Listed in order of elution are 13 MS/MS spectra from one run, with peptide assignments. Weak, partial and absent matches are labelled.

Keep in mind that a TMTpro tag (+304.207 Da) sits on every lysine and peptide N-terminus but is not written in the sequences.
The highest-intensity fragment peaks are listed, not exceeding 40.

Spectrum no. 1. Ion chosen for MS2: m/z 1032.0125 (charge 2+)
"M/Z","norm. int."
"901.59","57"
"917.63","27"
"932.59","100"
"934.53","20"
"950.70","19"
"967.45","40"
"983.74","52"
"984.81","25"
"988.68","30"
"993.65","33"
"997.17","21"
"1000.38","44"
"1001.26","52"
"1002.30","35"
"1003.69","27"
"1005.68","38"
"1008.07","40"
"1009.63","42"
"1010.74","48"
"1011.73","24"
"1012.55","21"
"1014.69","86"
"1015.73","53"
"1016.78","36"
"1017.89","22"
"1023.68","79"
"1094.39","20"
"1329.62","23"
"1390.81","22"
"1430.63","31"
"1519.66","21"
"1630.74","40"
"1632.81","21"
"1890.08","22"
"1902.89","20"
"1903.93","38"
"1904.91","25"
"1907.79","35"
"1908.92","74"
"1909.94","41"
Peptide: ESLTSFYQEEIQER [0.60]
Marked peaks: 1094.39 [y8+]

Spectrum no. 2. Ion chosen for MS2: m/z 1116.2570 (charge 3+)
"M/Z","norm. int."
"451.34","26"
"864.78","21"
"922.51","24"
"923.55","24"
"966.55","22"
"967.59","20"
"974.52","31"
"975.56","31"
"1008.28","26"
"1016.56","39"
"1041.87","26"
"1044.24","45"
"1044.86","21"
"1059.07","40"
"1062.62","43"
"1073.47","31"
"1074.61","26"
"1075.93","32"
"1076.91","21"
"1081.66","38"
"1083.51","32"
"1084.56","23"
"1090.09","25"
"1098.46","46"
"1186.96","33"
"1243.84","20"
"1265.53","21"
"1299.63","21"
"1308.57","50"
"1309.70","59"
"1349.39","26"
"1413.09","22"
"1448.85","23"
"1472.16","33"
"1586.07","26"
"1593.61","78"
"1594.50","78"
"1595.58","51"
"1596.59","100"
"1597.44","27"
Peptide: no peptide assigned

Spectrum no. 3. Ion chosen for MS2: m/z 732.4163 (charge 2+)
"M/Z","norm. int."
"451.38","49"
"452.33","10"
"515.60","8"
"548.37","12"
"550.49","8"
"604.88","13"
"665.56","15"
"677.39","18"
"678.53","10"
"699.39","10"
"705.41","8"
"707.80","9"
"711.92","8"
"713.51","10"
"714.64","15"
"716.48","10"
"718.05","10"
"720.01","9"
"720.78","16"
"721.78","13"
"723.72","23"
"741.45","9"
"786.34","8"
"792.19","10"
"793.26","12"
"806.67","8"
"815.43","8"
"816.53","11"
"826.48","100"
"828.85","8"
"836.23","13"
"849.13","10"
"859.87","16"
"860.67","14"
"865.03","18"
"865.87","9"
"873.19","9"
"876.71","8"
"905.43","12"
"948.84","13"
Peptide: unidentified

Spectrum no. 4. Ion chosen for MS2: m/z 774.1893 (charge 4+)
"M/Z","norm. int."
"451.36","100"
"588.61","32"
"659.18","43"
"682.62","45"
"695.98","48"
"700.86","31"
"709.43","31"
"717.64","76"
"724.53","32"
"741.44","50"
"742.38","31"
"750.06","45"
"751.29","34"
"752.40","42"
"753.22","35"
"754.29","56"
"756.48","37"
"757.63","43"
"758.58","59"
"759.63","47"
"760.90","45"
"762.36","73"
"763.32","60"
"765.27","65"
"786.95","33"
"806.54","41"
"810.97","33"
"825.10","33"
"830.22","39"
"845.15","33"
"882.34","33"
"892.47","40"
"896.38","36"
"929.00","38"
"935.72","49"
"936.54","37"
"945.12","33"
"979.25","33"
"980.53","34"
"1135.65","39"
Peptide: no reliable match

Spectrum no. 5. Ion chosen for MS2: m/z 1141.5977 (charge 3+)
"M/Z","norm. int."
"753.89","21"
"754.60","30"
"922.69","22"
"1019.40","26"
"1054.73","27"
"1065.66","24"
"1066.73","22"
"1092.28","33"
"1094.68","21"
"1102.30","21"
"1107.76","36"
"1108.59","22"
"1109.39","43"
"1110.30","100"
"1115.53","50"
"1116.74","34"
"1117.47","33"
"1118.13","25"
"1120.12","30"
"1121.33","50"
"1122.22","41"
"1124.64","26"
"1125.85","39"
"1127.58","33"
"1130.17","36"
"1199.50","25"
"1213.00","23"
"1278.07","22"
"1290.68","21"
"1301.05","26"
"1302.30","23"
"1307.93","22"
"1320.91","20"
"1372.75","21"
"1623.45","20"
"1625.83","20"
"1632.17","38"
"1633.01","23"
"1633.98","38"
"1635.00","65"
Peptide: unidentified

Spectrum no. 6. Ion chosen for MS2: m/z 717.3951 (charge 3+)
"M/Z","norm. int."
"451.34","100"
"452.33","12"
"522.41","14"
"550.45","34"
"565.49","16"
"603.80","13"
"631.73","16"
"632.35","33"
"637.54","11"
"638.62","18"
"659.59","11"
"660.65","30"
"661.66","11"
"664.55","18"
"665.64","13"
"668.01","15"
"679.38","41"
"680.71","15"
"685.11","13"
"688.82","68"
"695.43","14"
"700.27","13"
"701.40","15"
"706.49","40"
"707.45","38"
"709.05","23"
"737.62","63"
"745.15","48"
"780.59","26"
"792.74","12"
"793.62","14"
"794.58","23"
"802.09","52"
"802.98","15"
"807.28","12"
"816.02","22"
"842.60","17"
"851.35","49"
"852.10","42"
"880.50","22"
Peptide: no confident match

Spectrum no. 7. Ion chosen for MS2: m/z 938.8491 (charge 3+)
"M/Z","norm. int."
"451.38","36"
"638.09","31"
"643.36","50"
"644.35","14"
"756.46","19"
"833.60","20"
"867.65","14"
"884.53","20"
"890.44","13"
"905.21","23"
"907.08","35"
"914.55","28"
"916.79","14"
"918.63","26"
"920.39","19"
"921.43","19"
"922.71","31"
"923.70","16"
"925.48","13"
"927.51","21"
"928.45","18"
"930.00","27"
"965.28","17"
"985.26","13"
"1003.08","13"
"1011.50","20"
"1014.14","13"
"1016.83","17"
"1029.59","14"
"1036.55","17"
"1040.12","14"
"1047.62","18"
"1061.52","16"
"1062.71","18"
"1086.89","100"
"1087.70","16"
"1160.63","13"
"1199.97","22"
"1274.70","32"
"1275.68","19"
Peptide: QETAVVENVPILGLYQIPAEGGGR [0.90]
Elemental formula: C119[13C]7H205N31[15N]2O39
Monoisotopic mass: 2813.5248 Da
Taxon: Homo sapiens
Marked peaks: 638.09 [b9++], 643.36 [y7+], 644.35 [y7+ isotope], 756.46 [y8+], 833.60 [b5+], 884.53 [y9+], 914.55 [b6-H2O+], 1029.59 [y10-H2O+], 1047.62 [y10+], 1061.52 [b7+], 1086.89 [b17++], 1160.63 [y11+], 1274.70 [b9+], 1275.68 [b9+ isotope]

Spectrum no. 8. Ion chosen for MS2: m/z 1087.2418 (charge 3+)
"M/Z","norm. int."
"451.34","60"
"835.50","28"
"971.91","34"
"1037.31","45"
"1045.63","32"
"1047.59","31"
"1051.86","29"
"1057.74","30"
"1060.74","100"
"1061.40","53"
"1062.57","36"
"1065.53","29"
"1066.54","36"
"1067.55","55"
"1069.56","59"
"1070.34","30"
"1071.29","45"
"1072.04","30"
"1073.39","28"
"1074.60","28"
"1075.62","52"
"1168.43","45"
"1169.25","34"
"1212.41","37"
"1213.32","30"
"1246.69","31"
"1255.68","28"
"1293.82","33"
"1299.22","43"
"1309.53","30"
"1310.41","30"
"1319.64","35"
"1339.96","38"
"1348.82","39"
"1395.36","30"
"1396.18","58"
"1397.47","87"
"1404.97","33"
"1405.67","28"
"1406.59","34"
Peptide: no peptide assigned

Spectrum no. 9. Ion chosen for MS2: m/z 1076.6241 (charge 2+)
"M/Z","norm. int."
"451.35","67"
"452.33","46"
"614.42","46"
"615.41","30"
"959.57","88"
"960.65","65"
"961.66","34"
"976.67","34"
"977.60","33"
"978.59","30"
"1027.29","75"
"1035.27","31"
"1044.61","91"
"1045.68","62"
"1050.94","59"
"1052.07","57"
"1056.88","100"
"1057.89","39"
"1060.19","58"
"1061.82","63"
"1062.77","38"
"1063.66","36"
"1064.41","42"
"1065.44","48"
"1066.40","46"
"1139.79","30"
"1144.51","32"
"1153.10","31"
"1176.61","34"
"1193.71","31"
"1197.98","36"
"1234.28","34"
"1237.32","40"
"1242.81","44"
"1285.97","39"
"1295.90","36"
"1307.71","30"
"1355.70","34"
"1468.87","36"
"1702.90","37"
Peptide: FVFFNIPQIQYK [0.90]
Elemental formula: C94[13C]14H160N18[15N]4O23
Monoisotopic mass: 2151.2378 Da
Taxon: Homo sapiens
Marked peaks: 451.35 [y1+], 614.42 [y2+], 959.57 [b5+], 960.65 [b5+ isotope], 1193.71 [y7+], 1307.71 [y8+]

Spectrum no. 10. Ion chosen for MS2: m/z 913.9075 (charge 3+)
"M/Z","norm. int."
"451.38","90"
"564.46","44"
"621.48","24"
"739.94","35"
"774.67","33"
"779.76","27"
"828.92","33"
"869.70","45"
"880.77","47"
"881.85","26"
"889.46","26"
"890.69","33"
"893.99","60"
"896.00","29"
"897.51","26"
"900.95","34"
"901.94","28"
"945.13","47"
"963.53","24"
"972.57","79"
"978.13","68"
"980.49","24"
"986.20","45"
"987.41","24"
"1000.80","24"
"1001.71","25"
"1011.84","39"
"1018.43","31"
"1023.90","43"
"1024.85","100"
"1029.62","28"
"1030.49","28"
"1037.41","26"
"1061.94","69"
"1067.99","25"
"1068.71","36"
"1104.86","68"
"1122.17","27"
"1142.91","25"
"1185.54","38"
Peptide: no reliable match

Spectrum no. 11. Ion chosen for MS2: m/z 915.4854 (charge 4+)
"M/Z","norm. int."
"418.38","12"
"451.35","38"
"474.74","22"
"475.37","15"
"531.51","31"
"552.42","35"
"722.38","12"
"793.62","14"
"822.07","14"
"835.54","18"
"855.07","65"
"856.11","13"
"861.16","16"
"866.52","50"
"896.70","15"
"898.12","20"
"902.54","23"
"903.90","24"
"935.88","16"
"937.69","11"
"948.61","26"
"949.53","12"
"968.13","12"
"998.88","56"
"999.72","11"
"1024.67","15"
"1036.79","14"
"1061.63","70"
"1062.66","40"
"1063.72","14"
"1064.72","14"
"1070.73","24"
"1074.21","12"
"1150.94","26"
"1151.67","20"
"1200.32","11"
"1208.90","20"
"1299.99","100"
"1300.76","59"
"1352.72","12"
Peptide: DSNTILLPSNPGDVTSMVAQAMGVYGALTK [0.90]
Elemental formula: C147[13C]14H266N36[15N]4O51S2
Monoisotopic mass: 3657.9243 Da
Taxon: Homo sapiens
Marked peaks: 418.38 [b5++], 451.35 [y1+], 531.51 [b7++], 552.42 [y2+], 722.38 [b4+], 793.62 [y5+], 835.54 [b5+], 948.61 [b6+], 949.53 [b6+ isotope], 1061.63 [b7+], 1062.66 [b7+ isotope], 1150.94 [y20++], 1208.90 [b21++], 1299.99 [y23++]

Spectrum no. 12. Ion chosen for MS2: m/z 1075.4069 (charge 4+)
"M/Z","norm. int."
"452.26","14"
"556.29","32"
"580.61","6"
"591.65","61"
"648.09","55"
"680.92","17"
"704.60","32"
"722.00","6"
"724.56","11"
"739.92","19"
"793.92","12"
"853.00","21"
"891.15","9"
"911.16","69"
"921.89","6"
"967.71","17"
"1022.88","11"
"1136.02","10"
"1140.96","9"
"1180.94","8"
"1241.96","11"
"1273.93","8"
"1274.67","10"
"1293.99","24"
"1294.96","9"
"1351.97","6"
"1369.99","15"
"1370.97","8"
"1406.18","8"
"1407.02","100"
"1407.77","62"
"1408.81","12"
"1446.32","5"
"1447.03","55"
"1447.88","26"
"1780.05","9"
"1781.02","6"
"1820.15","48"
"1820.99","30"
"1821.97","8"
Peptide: none found

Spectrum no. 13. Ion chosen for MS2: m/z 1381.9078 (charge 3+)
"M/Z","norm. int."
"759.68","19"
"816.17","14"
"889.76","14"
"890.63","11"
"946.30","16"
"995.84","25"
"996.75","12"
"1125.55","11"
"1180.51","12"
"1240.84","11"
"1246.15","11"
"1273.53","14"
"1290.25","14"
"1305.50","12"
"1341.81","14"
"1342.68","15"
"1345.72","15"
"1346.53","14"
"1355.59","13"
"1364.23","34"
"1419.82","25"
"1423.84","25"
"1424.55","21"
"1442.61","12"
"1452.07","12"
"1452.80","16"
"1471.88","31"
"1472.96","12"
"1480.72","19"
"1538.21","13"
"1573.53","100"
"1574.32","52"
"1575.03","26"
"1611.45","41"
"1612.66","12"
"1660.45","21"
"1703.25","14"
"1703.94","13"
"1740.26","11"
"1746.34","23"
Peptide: unidentified

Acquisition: Sample: Homo sapiens. Experimental condition: strain: HEK293T; material: cultured cells; extract: AHA-labelled newly synthesized proteins, streptavidin enrichment. enzyme=trypsin. Mass spectrometer Orbitrap Fusion Lumos, fragmentation CID. Low-resolution MS/MS; allow 0.5 m/z on fragment masses.